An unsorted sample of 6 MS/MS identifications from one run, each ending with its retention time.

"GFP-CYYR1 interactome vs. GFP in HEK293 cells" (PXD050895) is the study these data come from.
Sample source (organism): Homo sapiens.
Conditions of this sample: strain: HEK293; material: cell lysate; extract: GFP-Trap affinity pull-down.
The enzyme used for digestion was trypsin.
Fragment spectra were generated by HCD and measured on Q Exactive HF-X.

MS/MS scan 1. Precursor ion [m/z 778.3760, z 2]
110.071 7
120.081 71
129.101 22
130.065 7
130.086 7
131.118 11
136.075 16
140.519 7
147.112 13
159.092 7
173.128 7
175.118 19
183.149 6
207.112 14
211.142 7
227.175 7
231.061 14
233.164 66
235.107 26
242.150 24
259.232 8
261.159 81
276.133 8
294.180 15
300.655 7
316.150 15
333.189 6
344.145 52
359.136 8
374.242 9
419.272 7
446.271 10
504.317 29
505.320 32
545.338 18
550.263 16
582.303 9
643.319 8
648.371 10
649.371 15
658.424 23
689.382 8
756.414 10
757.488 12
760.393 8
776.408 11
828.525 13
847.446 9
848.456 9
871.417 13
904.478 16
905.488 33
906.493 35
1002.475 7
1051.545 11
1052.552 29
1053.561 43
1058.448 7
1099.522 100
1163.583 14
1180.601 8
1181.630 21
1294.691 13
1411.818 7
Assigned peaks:
  175.118 y(1)
  643.319 y(5)
  1002.475 y(8)
  1099.522 y(9)
  550.263 y(9)^2+
  231.061 b(2)
  344.145 b(3)
  316.150 a(3)
  120.081 imm. F
  136.075 imm. Y
ID: DDILPMDLGTFYR
Chance of being right: 0.99
Retention time: 94.4 min

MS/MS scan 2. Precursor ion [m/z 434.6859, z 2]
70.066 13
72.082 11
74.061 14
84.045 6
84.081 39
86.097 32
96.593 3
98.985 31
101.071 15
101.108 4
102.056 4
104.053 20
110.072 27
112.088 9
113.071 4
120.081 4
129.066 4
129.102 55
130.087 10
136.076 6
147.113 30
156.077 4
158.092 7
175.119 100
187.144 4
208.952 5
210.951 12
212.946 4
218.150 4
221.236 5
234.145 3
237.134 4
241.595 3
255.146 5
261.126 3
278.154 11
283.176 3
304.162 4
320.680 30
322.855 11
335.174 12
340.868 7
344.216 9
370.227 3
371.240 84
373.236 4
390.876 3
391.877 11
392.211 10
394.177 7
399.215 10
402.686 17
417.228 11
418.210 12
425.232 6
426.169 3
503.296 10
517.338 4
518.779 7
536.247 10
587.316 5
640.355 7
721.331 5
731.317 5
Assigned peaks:
  175.119 y(1)
  304.162 y(2)
  536.247 y(4)
  721.331 y(6)
  158.092 y(1)-NH3
  402.686 parent-CH4SO^2+
  426.169 parent-NH3^2+
  74.061 imm. T
  84.045 imm. E-H2O
  101.071 imm. Q
  102.056 imm. E
  104.053 imm. M
  112.088 imm. R-NH3
ID: M[+15.9949]GQTMER
Chance of being right: 0.98
Retention time: 15.4 min

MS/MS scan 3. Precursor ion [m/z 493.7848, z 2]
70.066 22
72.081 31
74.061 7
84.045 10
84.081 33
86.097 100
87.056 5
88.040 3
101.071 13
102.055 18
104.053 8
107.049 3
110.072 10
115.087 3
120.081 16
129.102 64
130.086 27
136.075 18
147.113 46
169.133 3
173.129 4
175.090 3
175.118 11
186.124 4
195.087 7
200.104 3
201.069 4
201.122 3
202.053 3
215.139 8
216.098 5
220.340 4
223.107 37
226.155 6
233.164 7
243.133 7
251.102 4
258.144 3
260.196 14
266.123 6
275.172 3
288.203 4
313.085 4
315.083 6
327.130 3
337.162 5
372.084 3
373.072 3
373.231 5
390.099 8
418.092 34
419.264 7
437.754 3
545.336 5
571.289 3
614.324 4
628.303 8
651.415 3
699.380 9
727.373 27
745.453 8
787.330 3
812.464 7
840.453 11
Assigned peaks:
  147.113 y(1)
  260.196 y(2)
  545.336 y(5)
  571.289 b(5)
  628.303 b(6)
  727.373 b(7)
  840.453 b(8)
  129.102 y(1)-H2O
  130.086 y(1)-NH3
  699.380 a(7)
  812.464 a(8)
  72.081 imm. V
  84.045 imm. E-H2O
  84.081 imm. K-NH3
  86.097 imm. L/I
  88.040 imm. D
  102.055 imm. E
ID: GRDIEGVIK
Chance of being right: 0.98
Retention time: 28.2 min

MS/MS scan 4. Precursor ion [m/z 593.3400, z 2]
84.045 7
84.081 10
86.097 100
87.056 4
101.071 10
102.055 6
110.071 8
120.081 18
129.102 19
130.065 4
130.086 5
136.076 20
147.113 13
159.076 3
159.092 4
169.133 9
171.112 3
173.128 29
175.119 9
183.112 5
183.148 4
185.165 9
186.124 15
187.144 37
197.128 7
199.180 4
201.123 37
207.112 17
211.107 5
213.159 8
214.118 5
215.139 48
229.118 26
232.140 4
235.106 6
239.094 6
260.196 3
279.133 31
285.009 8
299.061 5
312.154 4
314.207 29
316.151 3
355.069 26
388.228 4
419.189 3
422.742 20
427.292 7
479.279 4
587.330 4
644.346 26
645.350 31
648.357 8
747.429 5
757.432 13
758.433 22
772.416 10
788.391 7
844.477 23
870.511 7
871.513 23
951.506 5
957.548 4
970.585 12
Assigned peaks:
  147.113 y(1)
  648.357 y(6)
  747.429 y(7)
  844.477 y(8)
  422.742 y(8)^2+
  957.548 y(9)
  479.279 y(9)^2+
  229.118 b(2)
  129.102 y(1)-H2O
  130.086 y(1)-NH3
  211.107 b(2)-H2O
  102.055 a(1)
  201.123 a(2)
  314.207 a(3)
  312.154 int. PVD
  84.045 imm. E-H2O
  84.081 imm. K-NH3
  86.097 imm. L/I
ID: EVLPVDITTAK
Chance of being right: 0.99
Apparently also in the isolation window: TLVLIGAQGVGR (2+), giving y(1) 175.119, b(2) 215.139, y(2) 232.140, y(4) 388.228, b(4) 427.292, y(7) 644.346, y(8) 757.432, y(9) 870.511
Retention time: 59.7 min

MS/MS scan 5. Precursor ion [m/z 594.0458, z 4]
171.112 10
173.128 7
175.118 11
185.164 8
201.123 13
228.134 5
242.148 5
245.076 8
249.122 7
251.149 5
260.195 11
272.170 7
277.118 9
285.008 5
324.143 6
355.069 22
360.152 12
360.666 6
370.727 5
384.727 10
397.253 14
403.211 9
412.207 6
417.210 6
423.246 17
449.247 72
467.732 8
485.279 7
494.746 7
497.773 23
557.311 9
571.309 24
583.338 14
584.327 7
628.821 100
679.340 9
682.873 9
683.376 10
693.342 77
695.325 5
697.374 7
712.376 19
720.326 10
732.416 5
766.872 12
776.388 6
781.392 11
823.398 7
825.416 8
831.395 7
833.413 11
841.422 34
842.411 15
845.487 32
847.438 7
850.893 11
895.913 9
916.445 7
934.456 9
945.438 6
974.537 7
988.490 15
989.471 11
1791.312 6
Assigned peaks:
  260.195 y(2)
  397.253 y(3)
  583.338 y(4)
  712.376 y(5)
  841.422 y(6)
  988.490 y(7)
  494.746 y(7)^2+
  384.727 b(6)^2+
  449.247 b(7)^2+
  497.773 b(8)^2+
  571.309 b(9)^2+
  628.821 b(10)^2+
  693.342 b(11)^2+
  766.872 b(12)^2+
  831.395 b(13)^2+
  895.913 b(14)^2+
  823.398 y(6)-H2O
  412.207 y(6)-H2O^2+
  850.893 y(13)-H2O^2+
  228.134 int. NI
  245.076 int. DE
  249.122 int. EF-CO
  251.149 int. HL
  277.118 int. EF
  324.143 int. WH
  360.152 int. PFD
ID: RRVENIEPFDEFEEWHLK
Chance of being right: 0.99
Retention time: 62.8 min

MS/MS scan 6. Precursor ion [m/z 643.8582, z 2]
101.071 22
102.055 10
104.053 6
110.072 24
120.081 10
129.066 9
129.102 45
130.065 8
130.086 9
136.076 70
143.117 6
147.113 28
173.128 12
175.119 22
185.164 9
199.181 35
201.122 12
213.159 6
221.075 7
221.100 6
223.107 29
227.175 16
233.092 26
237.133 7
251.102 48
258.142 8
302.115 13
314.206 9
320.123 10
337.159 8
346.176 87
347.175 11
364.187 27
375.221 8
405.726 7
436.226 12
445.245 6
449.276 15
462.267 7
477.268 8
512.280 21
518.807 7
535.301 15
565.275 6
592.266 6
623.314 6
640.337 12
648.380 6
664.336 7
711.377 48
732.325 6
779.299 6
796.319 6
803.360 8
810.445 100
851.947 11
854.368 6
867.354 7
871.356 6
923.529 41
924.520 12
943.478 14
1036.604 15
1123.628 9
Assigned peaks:
  147.113 y(1)
  375.221 y(3)
  512.280 y(4)
  640.337 y(5)
  711.377 y(6)
  810.445 y(7)
  405.726 y(7)^2+
  923.529 y(8)
  462.267 y(8)^2+
  1036.604 y(9)
  518.807 y(9)^2+
  1123.628 y(10)
  251.102 b(2)
  364.187 b(3)
  477.268 b(4)
  129.102 y(1)-H2O
  130.086 y(1)-NH3
  258.142 y(2)-H2O
  623.314 y(5)-NH3
  233.092 b(2)-H2O
  346.176 b(3)-H2O
  223.107 a(2)
  449.276 a(4)
  173.128 int. SL-CO
  185.164 int. IV-CO
  199.181 int. LI-CO
  201.122 int. SL
  213.159 int. IV
  227.175 int. LI
  237.133 int. HV
  314.206 int. SLI
  337.159 int. AQH
  436.226 int. VAQH
  101.071 imm. Q
  102.055 imm. E
  110.072 imm. H
  136.076 imm. Y
ID: YSLIVAQHVEK
Chance of being right: 0.99
Retention time: 39.6 min